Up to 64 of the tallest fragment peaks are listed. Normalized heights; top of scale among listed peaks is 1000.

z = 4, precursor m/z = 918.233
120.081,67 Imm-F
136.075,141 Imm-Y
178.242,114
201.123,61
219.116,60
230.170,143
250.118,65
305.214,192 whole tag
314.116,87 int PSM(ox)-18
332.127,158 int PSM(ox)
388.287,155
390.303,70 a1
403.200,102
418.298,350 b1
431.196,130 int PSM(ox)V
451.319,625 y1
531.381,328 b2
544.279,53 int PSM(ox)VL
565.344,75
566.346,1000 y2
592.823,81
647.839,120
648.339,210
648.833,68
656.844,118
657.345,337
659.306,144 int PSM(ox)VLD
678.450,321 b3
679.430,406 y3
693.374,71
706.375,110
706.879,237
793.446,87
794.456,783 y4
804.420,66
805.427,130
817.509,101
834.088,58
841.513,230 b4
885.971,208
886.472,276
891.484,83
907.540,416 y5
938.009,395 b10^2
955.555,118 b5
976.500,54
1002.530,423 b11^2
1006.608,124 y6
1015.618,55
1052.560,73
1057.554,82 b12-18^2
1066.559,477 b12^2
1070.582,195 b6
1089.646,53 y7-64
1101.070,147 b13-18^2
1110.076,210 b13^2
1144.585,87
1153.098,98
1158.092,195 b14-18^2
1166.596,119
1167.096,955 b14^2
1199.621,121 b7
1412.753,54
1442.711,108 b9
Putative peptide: (tmtpro)-ILFYNDEQDK(tmtpro)EQSNPSM(ox)VLDIDK(tmtpro) [99%]
Elemental formula: C143[13C]21H260N32[15N]6O53S; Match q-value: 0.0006; Observed mass: 3668.903 Da; Residues whose order the peaks leave open: Q8-D9, P15-M17

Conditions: Sample origin: Homo sapiens. Recorded for this sample: strain: GSC456; material: glioblastoma stem cells; health: glioblastoma; fraction: 04. Protease: trypsin. Spectra from Orbitrap Fusion Lumos, fragmentation method HCD.